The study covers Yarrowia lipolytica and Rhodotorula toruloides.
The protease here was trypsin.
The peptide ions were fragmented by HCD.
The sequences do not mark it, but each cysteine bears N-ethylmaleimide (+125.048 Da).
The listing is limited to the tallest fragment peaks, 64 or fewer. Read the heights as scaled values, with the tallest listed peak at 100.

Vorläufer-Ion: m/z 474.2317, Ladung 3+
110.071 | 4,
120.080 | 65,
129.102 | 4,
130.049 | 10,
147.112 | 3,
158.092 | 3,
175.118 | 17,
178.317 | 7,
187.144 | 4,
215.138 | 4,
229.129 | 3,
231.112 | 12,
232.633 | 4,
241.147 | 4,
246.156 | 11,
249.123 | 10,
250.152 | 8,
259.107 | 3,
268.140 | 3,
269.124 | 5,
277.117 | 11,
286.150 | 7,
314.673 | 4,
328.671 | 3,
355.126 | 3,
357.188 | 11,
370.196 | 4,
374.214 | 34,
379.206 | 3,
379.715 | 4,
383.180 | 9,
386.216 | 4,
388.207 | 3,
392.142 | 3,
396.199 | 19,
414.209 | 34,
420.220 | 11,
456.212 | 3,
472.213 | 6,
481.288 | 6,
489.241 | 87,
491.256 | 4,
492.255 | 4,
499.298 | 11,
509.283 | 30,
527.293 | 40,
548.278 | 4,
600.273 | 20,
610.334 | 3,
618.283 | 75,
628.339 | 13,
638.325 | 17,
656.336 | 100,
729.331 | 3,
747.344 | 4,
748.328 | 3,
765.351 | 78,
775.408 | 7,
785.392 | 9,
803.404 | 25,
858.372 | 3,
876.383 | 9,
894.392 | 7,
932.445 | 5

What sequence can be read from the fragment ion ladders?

The precursor is at m/z 474.2317, its charge is 3+, and its neutral mass is 1419.673 Da.

y ladder, starting at 19.018 for water plus a proton, read from the C-terminus:
y1 175.118: +156.100 = R
y2 246.156: +71.038 = A
y3 374.214: +128.058 = Q
y4 489.241: +115.027 = D
y5 618.283: +129.042 = E
y6 765.351: +147.068 = F
y7 894.392: +129.041 = E
Final y -> MH+: 526.29 = residues left unassigned

b ladder, starting at 1.007 for a proton, read from the N-terminus:
b2 286.150: +285.143 = a gap (could be E + R, or V + W, in either order)
b3 414.209: +128.059 = Q
b4 527.293: +113.084 = L/I
b5 656.336: +129.043 = E
b6 803.404: +147.068 = F
b7 932.445: +129.041 = E

Together the steps give {285.143}QLEFEDQAR, with each open stretch written as its mass. Mass does not tell L from I, so L stands for either.

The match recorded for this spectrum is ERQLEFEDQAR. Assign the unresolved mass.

285.143: ER, 285.144 by calculation
Whole peptide: calculated 1419.674 Da, measured 1419.673.

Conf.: 0.99
Fragment assignments:
120.080  immonium F
158.092  y1-NH3
175.118  y1
229.129  y2-NH3
246.156  y2
249.123  int(EF-CO)
259.107  int(EF-H2O)
268.140  b2-H2O
269.124  b2-NH3
277.117  int(EF)
286.150  b2
328.671  b5²⁺
357.188  y3-NH3
374.214  y3
383.180  y6²⁺
386.216  a3
392.142  int(FED)
396.199  b3-H2O
414.209  b3
472.213  y4-NH3
489.241  y4
499.298  a4
509.283  b4-H2O
527.293  b4
600.273  y5-H2O
618.283  y5
628.339  a5
638.325  b5-H2O
656.336  b5
747.344  y6-H2O
748.328  y6-NH3
765.351  y6
775.408  a6
785.392  b6-H2O
803.404  b6
876.383  y7-H2O
894.392  y7
932.445  b7